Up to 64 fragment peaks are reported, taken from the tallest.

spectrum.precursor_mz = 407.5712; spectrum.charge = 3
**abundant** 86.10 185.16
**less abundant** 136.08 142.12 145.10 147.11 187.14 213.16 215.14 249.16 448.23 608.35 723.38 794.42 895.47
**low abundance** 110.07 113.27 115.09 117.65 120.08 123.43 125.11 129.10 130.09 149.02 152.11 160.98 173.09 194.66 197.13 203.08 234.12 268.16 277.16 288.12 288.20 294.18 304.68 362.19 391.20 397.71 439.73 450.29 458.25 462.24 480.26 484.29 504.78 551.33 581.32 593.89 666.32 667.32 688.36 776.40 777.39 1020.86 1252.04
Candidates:
#1 LVITADGTFRK, 98%
Calculated monoisotopic mass: 1219.6925 Da; Share of listed intensity explained: 81%; Bonds covered: 8 of 10; Protein: Acetyl-coenzyme A synthetase (acsA, O25686); Residues: 188-198; Organism: Helicobacter pylori; Residues whose order the peaks leave open: L1-V2, F9-R10
Annotation: y1 = 147.11, y3 = 450.29, y4 = 551.33, y5 = 608.35, y5²⁺ = 304.68, y6 = 723.38, y6²⁺ = 362.19, y7 = 794.42, y7²⁺ = 397.71, y8 = 895.47, y8²⁺ = 448.23, y9²⁺ = 504.78, b2 = 213.16, y1-H2O = 129.10, y1-NH3 = 130.09, y7-H2O = 776.40, y7-NH3 = 777.39, y8-NH3²⁺ = 439.73, a2 = 185.16, int(TA-CO) = 145.10, int(TA) = 173.09, int(IT-CO) = 187.14, int(IT-H2O) = 197.13, int(IT) = 215.14, int(TAD) = 288.12, immonium L/I = 86.10, immonium F = 120.08

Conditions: Proteolysis: trypsin.